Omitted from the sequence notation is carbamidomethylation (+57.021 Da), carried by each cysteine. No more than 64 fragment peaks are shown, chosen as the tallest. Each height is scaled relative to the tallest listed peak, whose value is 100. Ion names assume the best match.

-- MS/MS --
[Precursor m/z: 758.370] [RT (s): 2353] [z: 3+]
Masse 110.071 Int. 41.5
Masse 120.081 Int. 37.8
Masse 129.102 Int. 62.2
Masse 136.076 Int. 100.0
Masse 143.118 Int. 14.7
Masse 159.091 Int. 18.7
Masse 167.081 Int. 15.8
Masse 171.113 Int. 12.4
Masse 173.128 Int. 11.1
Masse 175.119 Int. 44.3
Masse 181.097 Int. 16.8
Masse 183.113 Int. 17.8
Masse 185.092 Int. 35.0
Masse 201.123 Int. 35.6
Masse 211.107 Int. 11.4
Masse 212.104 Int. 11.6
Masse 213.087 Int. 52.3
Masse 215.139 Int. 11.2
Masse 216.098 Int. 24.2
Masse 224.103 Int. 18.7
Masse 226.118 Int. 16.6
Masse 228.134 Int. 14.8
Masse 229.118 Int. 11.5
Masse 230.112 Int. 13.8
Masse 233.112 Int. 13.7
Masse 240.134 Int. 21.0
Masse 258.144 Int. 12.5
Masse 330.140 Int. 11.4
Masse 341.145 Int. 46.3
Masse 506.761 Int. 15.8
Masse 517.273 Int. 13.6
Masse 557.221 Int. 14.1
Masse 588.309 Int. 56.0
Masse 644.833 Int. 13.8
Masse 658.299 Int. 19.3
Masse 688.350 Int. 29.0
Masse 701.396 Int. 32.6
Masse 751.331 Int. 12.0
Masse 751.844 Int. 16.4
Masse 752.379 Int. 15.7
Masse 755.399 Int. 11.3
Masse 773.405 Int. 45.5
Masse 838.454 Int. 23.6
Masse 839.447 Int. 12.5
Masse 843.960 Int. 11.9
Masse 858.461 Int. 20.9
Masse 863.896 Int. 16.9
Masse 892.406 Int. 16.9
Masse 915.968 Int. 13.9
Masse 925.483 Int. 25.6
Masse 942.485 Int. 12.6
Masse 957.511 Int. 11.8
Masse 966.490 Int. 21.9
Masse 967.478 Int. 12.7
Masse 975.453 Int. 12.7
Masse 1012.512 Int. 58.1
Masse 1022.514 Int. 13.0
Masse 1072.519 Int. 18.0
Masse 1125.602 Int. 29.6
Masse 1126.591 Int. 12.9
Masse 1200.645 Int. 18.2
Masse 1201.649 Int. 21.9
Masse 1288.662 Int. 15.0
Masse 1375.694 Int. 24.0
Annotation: imm(Y) at 136.076; y9 at 1012.512; y5 at 588.309; b2 at 213.087; b3 at 341.145; y14^2+ at 773.405; y1 at 175.119; imm(H) at 110.071; internal-LS at 201.123; a2 at 185.092; y6 at 701.396; y10 at 1125.602; y12^2+ at 688.350; y8 at 925.483; y12 at 1375.694; y7 at 838.454; y18^2+ at 966.490; internal-GLS-18 at 240.134; y16^2+ at 858.461; internal-LS-18 at 183.113; y9^2+ at 506.761; y11 at 1288.662; internal-GLG at 228.134; internal-GL-28 at 143.118; b5 at 557.221; y17^2+ at 915.968; internal-QT at 230.112; y11^2+ at 644.833; y4 at 517.273; internal-GLS at 258.144; internal-GL at 171.113; internal-QT-18 at 212.104; internal-VE at 229.118; internal-VE-18 at 211.107; internal-LS-28 at 173.128
Proposed peptide: PDQTDGLGLSYLSSHIANVER via the M+1 peak
Assignment confidence: probable
PTMs: none
Elemental formula: C97H154N28O35
Calculated mass: 2271.1131 Da
Protein: Gelsolin (GSN, P06396)
Residues: 399-419
Organism: Homo sapiens
Order not fixed by the main ion series: P1-D2, G6-L7, G8-L9, N18-E20

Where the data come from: The sample was sourced from Homo sapiens. Precursors were fragmented using HCD.